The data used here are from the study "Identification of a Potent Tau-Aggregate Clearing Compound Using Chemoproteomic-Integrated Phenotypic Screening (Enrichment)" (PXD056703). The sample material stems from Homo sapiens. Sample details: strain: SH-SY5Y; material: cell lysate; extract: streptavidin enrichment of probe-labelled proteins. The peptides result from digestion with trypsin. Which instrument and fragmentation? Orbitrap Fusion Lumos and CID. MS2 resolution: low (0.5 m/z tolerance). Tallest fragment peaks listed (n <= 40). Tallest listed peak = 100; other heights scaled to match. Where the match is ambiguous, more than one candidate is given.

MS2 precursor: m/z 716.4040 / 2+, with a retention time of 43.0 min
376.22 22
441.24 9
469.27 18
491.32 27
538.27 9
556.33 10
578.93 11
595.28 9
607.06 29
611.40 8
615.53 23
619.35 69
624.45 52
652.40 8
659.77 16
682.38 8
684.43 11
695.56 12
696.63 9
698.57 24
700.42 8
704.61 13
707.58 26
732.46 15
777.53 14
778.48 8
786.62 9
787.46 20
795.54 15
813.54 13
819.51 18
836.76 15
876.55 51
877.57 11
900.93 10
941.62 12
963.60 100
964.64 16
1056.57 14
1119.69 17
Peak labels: {"y1": 376.22, "a5": 441.24, "b5": 469.27, "y2": 491.32, "b6-H2O": 538.27, "b6": 556.33, "b7-H2O": 595.28, "y3": 619.35, "y10 2+": 624.45, "b8-H2O": 682.38, "b8": 700.42, "p-H2O 2+": 707.58, "y4": 732.46, "b9-H2O": 795.54, "b9": 813.54, "y5": 819.51, "y6": 876.55, "y6 13C": 877.57, "b10": 941.62, "y7": 963.60, "y7 13C": 964.64, "b11": 1056.57, "y9": 1119.69}
Likeliest peptide: IAQGVSGSIQDK(tmt) [99%]
Modified residues: a TMT 6/10/11-plex tag on K12
Matched intensity: 70%
Bonds covered: 9 of 11
Protein: Inosine-5'-monophosphate dehydrogenase 1 (IMPDH1, P20839)
Protein positions: 439-450
Order not shown by the fragments: I1-A2, G4-V5